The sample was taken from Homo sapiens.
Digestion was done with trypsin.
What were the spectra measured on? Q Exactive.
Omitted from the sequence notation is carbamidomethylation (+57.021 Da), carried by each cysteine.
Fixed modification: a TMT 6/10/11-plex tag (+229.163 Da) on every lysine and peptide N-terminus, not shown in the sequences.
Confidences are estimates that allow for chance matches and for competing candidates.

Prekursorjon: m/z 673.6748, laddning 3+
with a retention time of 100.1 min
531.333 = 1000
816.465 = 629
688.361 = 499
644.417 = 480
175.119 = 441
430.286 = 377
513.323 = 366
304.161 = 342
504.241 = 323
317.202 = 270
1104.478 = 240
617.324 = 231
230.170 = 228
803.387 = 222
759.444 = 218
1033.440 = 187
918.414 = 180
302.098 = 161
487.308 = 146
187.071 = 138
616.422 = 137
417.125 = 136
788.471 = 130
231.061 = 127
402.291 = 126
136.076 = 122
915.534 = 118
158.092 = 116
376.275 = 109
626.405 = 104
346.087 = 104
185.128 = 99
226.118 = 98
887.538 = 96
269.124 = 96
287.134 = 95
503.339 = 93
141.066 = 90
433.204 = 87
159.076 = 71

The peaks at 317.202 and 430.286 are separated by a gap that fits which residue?
Subtraction gives 113.084, which matches the residue mass of leucine or isoleucine (L/I) (113.084).

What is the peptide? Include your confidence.
SLTIN[Deamidated]GVADDDALAEER (very high)

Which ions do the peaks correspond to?
175.119: y1
304.161: y2
433.204: y3
504.241: y4
617.324: y5
688.361: y6
803.387: y7
918.414: y8
1033.440: y9
1104.478: y10
317.202: b1
430.286: b2
531.333: b3
644.417: b4
759.444: b5
816.465: b6
915.534: b7
158.092: y1-NH3
287.134: y2-NH3
513.323: b3-H2O
626.405: b4-H2O
402.291: a2
503.339: a3
616.422: a4
788.471: a6
887.538: a7
159.076: int AD-CO
185.128: int AL
187.071: int AD
231.061: int DD
302.098: int ADD
346.087: int DDD
417.125: int ADDD
230.170: tag ion

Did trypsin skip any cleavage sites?
No missed cleavages.

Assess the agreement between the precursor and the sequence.
The deviation from the calculated m/z of 673.6742 is +0.9 ppm.